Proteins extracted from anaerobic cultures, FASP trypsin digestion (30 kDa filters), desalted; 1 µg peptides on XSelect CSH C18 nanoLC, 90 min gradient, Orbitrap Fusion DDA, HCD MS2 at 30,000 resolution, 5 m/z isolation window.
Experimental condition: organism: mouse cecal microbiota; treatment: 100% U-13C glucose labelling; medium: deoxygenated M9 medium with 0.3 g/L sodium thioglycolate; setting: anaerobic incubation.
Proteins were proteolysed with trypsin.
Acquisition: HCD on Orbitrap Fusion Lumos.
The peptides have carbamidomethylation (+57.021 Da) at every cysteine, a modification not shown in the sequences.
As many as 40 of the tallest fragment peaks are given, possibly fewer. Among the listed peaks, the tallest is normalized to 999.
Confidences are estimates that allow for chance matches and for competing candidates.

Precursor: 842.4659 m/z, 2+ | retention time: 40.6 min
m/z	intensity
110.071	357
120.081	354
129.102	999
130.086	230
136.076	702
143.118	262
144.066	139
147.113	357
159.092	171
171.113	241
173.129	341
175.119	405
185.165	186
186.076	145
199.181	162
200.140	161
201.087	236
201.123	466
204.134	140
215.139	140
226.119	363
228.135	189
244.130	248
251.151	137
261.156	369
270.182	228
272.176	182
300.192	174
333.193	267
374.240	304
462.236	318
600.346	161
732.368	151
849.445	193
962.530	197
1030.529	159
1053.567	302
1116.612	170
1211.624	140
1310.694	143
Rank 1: KDGPGISQSDILVINK [90%]
Molecular formula: C73H126N20O25
Share of listed intensity explained: 30%
Bonds covered: 5 of 15
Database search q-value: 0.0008
Marked peaks: 147.113: y(1), 261.156: y(2), 374.240: y(3), 244.130: b(2), 1211.624: b(12), 1310.694: b(13), 129.102: y(1)-18, 130.086: y(1)-17, 226.119: b(2)-18